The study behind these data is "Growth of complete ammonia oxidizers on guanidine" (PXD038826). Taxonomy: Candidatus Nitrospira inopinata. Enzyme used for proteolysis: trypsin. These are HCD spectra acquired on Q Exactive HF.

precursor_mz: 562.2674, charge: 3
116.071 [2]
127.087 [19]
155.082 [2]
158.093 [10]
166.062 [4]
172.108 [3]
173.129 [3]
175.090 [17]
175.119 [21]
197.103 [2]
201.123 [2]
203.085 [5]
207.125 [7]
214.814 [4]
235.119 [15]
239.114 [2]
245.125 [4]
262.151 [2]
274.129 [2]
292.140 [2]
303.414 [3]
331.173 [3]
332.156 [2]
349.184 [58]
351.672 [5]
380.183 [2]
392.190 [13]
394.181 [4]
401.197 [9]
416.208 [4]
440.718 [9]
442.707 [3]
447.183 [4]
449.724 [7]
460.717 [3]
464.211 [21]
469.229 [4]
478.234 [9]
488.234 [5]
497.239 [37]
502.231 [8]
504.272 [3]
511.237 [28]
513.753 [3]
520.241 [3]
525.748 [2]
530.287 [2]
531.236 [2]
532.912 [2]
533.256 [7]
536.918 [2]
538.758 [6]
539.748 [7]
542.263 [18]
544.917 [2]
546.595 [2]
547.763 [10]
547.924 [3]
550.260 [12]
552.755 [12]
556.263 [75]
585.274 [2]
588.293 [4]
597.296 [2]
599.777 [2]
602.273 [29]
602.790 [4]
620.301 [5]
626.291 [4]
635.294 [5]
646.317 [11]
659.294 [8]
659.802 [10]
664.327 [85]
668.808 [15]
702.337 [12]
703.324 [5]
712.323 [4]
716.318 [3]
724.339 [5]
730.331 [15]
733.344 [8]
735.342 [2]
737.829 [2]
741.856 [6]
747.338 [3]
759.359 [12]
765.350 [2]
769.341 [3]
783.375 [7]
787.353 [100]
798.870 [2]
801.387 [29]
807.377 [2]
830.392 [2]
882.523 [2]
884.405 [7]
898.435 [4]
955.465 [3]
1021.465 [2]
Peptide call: AMGRADGAGPHTVDSSR (99%)
Chemical formula: C66H109N25O25S
Share of listed intensity explained: 83%
Backbone bonds with an ion: 14 of 16
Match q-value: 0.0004
From protein: Heme-binding protein (NITINOP_2709, A0A0S4KT87)
Location: 86-102
Protein's organism: Candidatus Nitrospira
Order not fixed by the main ion series: G3-R4, T12-V13
Fragment matches: 127.087 int(GP-CO), 155.082 int(GP), 158.093 y1-NH3, 173.129 int(TV-CO), 175.090 a2, 175.119 y1, 201.123 int(TV), 203.085 b2, 235.119 b5-H2O(2+), 239.114 int(HT), 245.125 y2-NH3, 262.151 y2, 292.140 int(GPH), 331.173 y3-H2O, 332.156 y3-NH3, 349.184 y3, 392.190 y7-H2O(2+), 394.181 b9(2+), 401.197 y7(2+), 416.208 b4, 440.718 y8-H2O(2+), 442.707 b10(2+), 447.183 y4-NH3, 449.724 y8(2+), 464.211 y4, 478.234 y9(2+), 502.231 b11-H2O(2+), 511.237 b11(2+), 513.753 y10(2+), 533.256 y11-H2O(2+), 542.263 y11(2+), 550.260 int(PHTVD), 552.755 b12-H2O(2+), 556.263 p-H2O(3+), 599.777 y12(2+), 602.273 b6, 626.291 y13-H2O(2+), 635.294 y13(2+), 646.317 y6-H2O, 659.294 b7, 659.802 b14-H2O(2+), 664.327 y6, 668.808 b14(2+), 702.337 a8, 703.324 b15-H2O(2+), 712.323 b15(2+), 730.331 b8, 733.344 y15-NH3(2+), 741.856 y15(2+), 759.359 a9, 769.341 b9-H2O, 783.375 y7-H2O, 787.353 b9, 798.870 y16-NH3(2+), 801.387 y7, 807.377 y16(2+), 884.405 b10, 898.435 y8, 955.465 y9, 1021.465 b11